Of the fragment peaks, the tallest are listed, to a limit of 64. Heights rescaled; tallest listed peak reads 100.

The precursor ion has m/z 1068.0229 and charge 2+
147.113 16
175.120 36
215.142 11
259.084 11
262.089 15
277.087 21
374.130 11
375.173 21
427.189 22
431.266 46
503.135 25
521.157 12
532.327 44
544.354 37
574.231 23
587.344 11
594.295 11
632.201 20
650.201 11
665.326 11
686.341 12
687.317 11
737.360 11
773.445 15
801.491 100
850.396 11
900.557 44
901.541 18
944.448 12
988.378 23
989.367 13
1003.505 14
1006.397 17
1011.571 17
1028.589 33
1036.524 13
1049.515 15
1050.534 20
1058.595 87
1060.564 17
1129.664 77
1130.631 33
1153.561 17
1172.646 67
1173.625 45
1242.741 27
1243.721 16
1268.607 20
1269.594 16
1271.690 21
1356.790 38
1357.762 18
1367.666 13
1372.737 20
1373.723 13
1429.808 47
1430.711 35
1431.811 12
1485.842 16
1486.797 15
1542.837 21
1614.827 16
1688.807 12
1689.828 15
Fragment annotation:
- y(1) +K, 147.113
- y(4) +GNL, 431.266
- y(5) +L, 544.354
- y(8) +GSI, 801.491
- y(9) +V, 900.557
- y(11) +TQ, 1129.664
- y(12) +L, 1242.741
- y(13) +N, 1356.790
- y(14) +E, 1485.842
- y(18)^2, 1003.505
- b(4), 521.157
- b(5) +E, 650.201
- y(10)-NH3, 1011.571
- b(5)-H2O, 632.201
- b(8)-H2O, 988.378
Interpretation: EDEM(+15.99)EENLTQVGSILGNLK (99%)
Elemental formula: C88H147N23O36S | Precursor error: +10.0 ppm | Share of listed intensity explained: 32% | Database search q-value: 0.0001 | Protein: Synaptosomal-associated protein 23 (SNAP23, O00161) | Location: 149-167 | Species: Homo sapiens | Neutral mass: 2134.031 Da

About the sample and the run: The biological material was derived from Homo sapiens. Conditions of this sample: material: kidney biopsy, formalin-fixed paraffin-embedded; clinical group: focal segmental glomerulosclerosis (children). Digest: trypsin. Precursors were fragmented using HCD; instrument: Q Exactive HF.